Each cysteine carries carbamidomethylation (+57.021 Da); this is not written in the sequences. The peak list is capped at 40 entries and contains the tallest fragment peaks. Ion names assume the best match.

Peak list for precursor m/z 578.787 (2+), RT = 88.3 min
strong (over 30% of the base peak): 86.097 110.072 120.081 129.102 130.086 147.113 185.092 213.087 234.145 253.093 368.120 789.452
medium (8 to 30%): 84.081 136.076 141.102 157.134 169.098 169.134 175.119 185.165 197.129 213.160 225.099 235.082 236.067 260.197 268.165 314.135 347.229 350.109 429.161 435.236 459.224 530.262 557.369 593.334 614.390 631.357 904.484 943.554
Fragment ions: {"147.113": "y1 +K", "260.197": "y2 +L", "593.334": "y5 +FDA", "789.452": "y7 +PV", "904.484": "y8 +D", "253.093": "b2 +DH", "368.120": "b3 +D", "129.102": "y1-H2O", "130.086": "y1-NH3", "235.082": "b2-H2O", "350.109": "b3-H2O", "225.099": "a2", "169.134": "PV-CO internal", "185.092": "DP-CO internal", "197.129": "PV internal", "213.087": "DP internal", "459.224": "DPVF internal", "530.262": "PVFDA internal", "84.081": "imm(K-NH3)", "86.097": "imm(L/I)", "110.072": "imm(H)", "120.081": "imm(F)"}
ID: DHDPVFDALK - 99%
Theoretical neutral mass: 1155.5560 Da; Cleavages seen: 5 of 9

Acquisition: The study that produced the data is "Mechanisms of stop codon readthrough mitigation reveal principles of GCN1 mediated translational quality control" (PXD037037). The study's record names Caenorhabditis elegans and Homo sapiens. Proteins were proteolysed with trypsin. Instrument: Q Exactive HF; fragmentation: HCD.